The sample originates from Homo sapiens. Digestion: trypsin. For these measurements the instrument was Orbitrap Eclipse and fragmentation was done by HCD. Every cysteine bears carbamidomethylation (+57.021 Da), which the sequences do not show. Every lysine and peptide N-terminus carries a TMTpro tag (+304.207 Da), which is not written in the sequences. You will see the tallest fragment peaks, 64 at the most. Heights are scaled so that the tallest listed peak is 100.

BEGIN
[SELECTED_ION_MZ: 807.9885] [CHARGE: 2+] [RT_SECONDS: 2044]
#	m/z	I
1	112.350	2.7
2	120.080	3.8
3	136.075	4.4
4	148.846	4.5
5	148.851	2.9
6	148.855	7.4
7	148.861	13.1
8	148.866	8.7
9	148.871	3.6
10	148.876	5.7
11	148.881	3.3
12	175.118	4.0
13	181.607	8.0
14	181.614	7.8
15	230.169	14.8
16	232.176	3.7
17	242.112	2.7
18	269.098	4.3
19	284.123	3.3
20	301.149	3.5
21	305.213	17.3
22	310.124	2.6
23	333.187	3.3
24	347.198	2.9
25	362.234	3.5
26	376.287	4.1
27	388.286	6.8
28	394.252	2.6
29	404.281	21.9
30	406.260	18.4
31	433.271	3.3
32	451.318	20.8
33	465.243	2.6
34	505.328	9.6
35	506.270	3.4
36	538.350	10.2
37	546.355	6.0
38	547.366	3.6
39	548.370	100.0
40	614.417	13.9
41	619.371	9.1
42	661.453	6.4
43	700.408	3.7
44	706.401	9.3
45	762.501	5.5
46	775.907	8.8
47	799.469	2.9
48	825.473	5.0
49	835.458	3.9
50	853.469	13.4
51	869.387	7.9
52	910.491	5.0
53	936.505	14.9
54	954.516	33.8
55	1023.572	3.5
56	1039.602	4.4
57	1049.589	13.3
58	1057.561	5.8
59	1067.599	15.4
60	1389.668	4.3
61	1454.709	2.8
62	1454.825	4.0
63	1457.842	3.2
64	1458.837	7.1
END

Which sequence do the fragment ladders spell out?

Neutral mass 1613.962 Da (precursor m/z 807.9885, 2+).

y fragments, read from the C-terminus, starting with one water and one proton (19.018):
y1 451.318: +432.300 = K(+304.21)
y2 548.370: +97.052 = P
y3 661.453: +113.083 = L/I
y4 762.501: +101.048 = T
Mass difference, last y ion to MH+: 852.47 = a gap that this step does not resolve

b series, N-terminal end first, starting from the mass of a proton (1.007):
b1 406.260: +405.253 = T with the terminal +304.21
b2 505.328: +99.068 = V
b3 619.371: +114.043 = N
b4 706.401: +87.030 = S
b5 853.469: +147.068 = F
b6 954.516: +101.047 = T
b7 1067.599: +113.083 = L/I
From the last b ion to the whole peptide (MH+, less water): 529.36 = perhaps K(+304.21) + P (order unknown)

The peptide comes out as TVNSFTIPK, calculated mass 1613.964 Da. The mass differences alone cannot distinguish L from I.

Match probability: 99%
Explained peaks:
imm F: 120.080
internal VNS: 301.149
intact tag: 305.213
b1+: 406.260
y1+: 451.318
b2+: 505.328
y2+: 548.370
b3+: 619.371
y3+: 661.453
b4+: 706.401
y4+: 762.501
precursor-NH3++: 799.469
a5+: 825.473
b5-H2O+: 835.458
b5+: 853.469
b6-H2O+: 936.505
b6+: 954.516
a7+: 1039.602
b7-H2O+: 1049.589
b7+: 1067.599